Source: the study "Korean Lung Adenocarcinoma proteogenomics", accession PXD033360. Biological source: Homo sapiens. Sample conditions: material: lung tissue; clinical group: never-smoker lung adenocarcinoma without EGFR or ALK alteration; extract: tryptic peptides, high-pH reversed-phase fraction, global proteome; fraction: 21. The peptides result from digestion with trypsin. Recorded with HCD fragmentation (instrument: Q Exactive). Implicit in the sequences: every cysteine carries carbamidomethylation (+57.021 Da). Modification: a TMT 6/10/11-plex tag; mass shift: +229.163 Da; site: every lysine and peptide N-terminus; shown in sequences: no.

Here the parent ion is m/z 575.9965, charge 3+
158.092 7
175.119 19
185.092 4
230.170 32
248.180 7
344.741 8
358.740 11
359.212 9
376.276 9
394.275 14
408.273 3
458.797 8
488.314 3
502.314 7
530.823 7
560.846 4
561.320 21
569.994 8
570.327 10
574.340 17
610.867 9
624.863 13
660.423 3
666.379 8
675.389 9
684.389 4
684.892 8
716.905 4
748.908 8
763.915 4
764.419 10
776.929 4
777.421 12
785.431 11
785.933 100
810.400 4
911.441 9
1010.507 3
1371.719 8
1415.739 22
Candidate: EKVTSGSTTTTR
Probability correct: 99%
Formula: C66[13C]8H130N18[15N]2O26
Calculated monoisotopic mass: 1724.9674 Da
Intensity explained: 42%
Organism: Homo sapiens
Measured neutral mass: 1724.968 Da
Fragment assignments:
158.092 7 y1-NH3
175.119 19 y1
185.092 4 unassigned
230.170 32 tag ion
248.180 7 unassigned
344.741 8 unassigned
358.740 11 b2²⁺
359.212 9 b1
376.276 9 unassigned
394.275 14 unassigned
408.273 3 b3²⁺
458.797 8 b4²⁺
488.314 3 unassigned
502.314 7 b5²⁺
530.823 7 b6²⁺
560.846 4 unassigned
561.320 21 unassigned
569.994 8 precursor-H2O³⁺
570.327 10 precursor-NH3³⁺
574.340 17 b7²⁺
610.867 9 unassigned
624.863 13 b8²⁺
660.423 3 unassigned
666.379 8 b9-H2O²⁺
675.389 9 b9²⁺
684.389 4 y11²⁺
684.892 8 unassigned
716.905 4 b10-H2O²⁺
748.908 8 unassigned
763.915 4 unassigned
764.419 10 unassigned
776.929 4 unassigned
777.421 12 unassigned
785.431 11 unassigned
785.933 100 unassigned
810.400 4 y8
911.441 9 y9
1010.507 3 y10
1371.719 8 unassigned
1415.739 22 unassigned